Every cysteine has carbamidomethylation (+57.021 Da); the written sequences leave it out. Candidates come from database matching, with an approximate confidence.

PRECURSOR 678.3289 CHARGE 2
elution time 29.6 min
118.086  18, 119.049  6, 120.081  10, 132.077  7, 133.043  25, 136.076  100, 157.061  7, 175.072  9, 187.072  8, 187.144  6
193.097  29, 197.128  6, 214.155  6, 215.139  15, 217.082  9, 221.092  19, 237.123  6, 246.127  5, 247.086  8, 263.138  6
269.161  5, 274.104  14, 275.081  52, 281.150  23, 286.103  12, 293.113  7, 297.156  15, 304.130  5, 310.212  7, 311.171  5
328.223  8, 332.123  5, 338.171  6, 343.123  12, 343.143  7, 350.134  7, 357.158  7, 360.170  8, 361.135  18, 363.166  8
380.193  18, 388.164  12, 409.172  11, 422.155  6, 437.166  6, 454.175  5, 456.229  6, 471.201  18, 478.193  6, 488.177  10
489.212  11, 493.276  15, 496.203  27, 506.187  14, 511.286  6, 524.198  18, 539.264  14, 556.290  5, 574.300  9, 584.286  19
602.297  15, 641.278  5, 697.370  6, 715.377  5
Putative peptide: GGCITLISSEGYV (99%)
Mass error: -0.5 ppm
Bond coverage: 8 of 12
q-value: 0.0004
Precursor neutral mass: 1354.643 Da
Order not shown by the fragments: G1-C3, S8-E10
Peak assignments: 136.076 immonium Y, 275.081 b3+, 133.043 immonium C(cam), 281.150 y2+, 584.286 b6-H2O+, 361.135 internal-SSEG, 118.086 y1+, 471.201 b5-H2O+, 602.297 b6+, 274.104 internal-SEG, 388.164 b4+, 489.212 b5+, 574.300 a6+, 328.223 internal-ITL, 247.086 a3+, 360.170 a4+, 350.134 internal-EGY, 310.212 internal-ITL-H2O, 338.171 y3+, 437.166 internal-SEGY, 697.370 b7-H2O+, 263.138 y2-H2O+, 332.123 internal-EGY-H2O, 715.377 b7+, 641.278 y6+

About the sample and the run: In terms of species, the sample is from Homo sapiens. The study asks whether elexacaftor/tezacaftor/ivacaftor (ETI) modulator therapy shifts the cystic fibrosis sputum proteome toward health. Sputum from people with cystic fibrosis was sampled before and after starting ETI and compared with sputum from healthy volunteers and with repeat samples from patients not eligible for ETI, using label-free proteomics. Conditions of this sample: material: sputum. Proteins were digested with trypsin. Data were collected on Q Exactive HF.